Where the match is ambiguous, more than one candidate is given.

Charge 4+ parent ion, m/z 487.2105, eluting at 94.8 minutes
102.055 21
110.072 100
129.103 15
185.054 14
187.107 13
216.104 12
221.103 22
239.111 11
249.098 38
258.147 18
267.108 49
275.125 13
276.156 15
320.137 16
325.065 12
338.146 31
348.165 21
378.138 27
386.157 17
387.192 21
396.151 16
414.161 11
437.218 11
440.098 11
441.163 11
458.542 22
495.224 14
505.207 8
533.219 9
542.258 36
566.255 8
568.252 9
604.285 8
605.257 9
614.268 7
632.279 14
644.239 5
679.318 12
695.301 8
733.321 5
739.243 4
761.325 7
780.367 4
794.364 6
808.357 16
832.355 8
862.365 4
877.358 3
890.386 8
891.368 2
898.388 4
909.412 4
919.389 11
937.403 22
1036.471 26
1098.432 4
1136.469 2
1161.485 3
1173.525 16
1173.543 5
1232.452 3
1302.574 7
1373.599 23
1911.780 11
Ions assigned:
y2 +EK	276.156
y4 +HE	542.258
y5 +H	679.318
y6 +E	808.357
y7 +E	937.403
y8 +V	1036.471
y9 +H	1173.525
y10 +E	1302.574
y11 +A	1373.599
y11(3+)	458.542
y13(2+) +DV	794.364
y14(3+) +D	568.252
y1-H2O	129.103
y2-H2O	258.147
y3-H2O	387.192
y7-H2O	919.389
int(AEH-H2O)	320.137
int(AEH)	338.146
int(EEH)	396.151
int(VAEH)	437.218
int(EHVE)	495.224
imm. E	102.055
imm. H	110.072
Proposed sequence: NEDDVAEHVEEHHEEK (confidence 99%)
Modifications: none
Chemical formula: C79H116N24O34
Calculated mass: 1944.8086 Da
Share of listed intensity explained: 52%
Bond coverage: 11 of 15
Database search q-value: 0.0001
Residues whose order the peaks leave open: N1-E2, D4-V5, H13-E14, E15-K16

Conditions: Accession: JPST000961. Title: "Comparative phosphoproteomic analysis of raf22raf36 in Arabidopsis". Organism of origin: Arabidopsis thaliana. The protein sample was treated with trypsin for digestion. Acquired on TripleTOF 5600.